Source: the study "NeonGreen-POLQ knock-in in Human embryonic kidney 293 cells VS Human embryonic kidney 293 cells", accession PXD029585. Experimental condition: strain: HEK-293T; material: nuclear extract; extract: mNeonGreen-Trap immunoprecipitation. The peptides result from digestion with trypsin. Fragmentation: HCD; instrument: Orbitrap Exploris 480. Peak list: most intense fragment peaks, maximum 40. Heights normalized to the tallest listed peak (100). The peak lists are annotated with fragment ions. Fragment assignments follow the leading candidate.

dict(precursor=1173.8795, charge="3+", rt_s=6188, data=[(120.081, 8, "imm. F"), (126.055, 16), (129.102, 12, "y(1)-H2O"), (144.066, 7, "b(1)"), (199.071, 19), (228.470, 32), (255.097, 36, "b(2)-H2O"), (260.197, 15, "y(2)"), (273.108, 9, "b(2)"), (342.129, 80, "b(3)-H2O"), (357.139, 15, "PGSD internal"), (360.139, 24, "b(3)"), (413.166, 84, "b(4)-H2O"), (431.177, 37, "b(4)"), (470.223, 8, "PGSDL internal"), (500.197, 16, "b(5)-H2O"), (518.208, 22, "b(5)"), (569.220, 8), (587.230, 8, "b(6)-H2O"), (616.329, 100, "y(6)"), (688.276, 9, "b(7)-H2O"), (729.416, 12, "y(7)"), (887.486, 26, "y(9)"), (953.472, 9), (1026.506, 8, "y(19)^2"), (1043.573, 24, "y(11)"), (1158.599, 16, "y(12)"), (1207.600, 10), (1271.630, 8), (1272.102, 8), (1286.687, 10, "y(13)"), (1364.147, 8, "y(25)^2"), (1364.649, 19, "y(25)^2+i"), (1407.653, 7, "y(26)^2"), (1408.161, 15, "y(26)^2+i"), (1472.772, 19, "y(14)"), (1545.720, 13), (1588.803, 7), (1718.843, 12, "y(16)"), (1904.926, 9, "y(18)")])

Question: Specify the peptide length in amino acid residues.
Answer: Residue count: 33.

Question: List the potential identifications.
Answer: (+42.01)-TESASSTSGQEFDVFSVMDWKDGVGTLPGSDLK
Match probability: 99%

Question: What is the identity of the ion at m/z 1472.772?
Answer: m/z 1472.772 is y(14): the last 14 residues (WKDGVGTLPGSDLK), charge 1+.

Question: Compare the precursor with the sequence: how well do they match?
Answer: Calculation gives m/z 1173.8751, hence an error of +3.7 ppm.

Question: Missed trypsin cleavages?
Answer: The enzyme failed to cut after K21, giving a count of 1.